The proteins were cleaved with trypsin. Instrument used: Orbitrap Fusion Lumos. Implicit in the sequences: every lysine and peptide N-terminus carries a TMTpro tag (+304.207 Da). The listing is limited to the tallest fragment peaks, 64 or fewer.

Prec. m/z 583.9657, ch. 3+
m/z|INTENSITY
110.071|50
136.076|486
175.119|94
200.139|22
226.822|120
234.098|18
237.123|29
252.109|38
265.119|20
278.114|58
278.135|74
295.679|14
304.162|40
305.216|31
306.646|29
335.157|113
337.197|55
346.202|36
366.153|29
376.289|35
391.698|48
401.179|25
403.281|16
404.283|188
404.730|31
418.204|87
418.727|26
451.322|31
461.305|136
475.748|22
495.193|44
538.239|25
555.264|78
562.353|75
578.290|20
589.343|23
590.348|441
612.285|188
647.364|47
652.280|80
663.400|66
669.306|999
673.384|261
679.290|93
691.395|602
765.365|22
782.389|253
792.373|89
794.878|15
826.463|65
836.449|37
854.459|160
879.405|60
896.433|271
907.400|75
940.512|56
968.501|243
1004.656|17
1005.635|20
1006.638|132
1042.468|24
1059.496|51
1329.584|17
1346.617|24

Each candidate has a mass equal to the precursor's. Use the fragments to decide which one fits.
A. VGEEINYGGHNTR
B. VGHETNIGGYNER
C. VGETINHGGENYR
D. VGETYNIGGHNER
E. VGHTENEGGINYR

D fits best. Ion types: b and y; matched: 5 for A, 6 for B, 7 for C, 20 for D and 4 for E.

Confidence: very strong, 99%
Matched peaks:
175.119 y(1)
304.162 y(2)
418.204 y(3)
555.264 y(4)
278.135 y(4) 2+
612.285 y(5)
306.646 y(5) 2+
669.306 y(6)
335.157 y(6) 2+
782.389 y(7)
391.698 y(7) 2+
896.433 y(8)
1059.496 y(9)
1346.617 y(12)
404.283 b(1)
461.305 b(2)
590.348 b(3)
691.395 b(4)
854.459 b(5)
968.501 b(6)
401.179 y(3)-NH3
538.239 y(4)-NH3
652.280 y(6)-NH3
765.365 y(7)-NH3
879.405 y(8)-NH3
1042.468 y(9)-NH3
1329.584 y(12)-NH3
673.384 b(4)-H2O
836.449 b(5)-H2O
376.289 a(1)
562.353 a(3)
663.400 a(4)
826.463 a(5)
940.512 a(6)
578.290 p-NH3 3+
237.123 TY-CO internal
252.109 HN internal
265.119 TY internal
278.114 YN internal
366.153 GGHN internal
110.071 immonium H
136.076 immonium Y
305.216 cleaved tag